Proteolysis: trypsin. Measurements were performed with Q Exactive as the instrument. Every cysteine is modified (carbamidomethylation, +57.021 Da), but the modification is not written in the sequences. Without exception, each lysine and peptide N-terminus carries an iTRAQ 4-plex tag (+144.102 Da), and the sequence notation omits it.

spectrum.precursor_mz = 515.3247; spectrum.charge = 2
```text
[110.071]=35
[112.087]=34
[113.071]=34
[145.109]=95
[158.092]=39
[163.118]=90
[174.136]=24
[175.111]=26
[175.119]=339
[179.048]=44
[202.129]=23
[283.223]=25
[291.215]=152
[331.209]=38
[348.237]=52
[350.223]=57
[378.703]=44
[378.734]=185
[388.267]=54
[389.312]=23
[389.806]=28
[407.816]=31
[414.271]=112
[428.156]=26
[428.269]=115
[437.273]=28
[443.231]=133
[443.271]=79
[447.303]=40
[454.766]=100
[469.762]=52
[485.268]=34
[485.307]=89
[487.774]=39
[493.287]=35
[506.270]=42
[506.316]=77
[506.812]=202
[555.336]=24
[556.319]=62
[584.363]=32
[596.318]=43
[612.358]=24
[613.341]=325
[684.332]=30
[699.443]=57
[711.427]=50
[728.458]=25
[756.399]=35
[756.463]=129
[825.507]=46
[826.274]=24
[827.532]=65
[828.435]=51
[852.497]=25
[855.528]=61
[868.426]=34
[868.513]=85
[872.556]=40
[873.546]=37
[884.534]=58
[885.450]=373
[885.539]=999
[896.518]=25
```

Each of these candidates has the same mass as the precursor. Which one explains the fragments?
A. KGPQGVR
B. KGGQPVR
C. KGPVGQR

Result: A, KGPQGVR. The number of matched b and y ions is 10 for A, 7 for B and 5 for C.

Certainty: high
What each peak is: 175.119: y1, 331.209: y3, 556.319: y5, 613.341: y6, 699.443: b4, 350.223: b4^2+, 756.463: b5, 378.734: b5^2+, 855.528: b6, 428.269: b6^2+, 158.092: y1-NH3, 596.318: y6-NH3, 389.312: a1, 827.532: a6, 506.316: parent-H2O^2+, 506.812: parent-NH3^2+, 112.087: imm R-NH3, 145.109: tag ion